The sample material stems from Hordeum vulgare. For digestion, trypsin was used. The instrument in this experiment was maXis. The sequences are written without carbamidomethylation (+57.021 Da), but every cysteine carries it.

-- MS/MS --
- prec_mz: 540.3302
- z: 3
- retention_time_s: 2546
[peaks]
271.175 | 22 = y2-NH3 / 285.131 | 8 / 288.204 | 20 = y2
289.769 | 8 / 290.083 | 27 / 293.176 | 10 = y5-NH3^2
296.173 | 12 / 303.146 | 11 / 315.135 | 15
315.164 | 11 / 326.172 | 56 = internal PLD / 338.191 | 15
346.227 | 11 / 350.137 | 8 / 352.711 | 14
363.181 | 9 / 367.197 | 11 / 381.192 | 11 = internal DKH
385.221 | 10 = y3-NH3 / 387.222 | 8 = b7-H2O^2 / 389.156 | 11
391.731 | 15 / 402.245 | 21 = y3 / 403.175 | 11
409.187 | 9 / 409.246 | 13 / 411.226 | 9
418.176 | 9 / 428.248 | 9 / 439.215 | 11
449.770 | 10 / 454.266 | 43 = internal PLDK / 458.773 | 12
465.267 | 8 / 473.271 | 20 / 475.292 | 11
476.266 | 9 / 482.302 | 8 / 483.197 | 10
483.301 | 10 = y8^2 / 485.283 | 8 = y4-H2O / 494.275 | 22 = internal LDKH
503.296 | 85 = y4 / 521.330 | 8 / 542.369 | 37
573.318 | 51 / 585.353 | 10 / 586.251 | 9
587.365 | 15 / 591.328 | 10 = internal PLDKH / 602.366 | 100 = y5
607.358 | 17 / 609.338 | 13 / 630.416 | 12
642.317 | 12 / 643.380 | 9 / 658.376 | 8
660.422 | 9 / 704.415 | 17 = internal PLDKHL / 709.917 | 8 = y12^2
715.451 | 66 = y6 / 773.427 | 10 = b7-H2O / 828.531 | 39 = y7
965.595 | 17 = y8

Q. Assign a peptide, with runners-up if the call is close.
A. SLPLDKHLLVTNLR
Estimated confidence: 0.99

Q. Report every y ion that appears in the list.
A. y2, y3, y4, y5, y6, y7, y8 and y12.

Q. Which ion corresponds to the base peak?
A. At m/z 602.366 the ion is y5, which denotes the last 5 residues (VTNLR), charge 1+.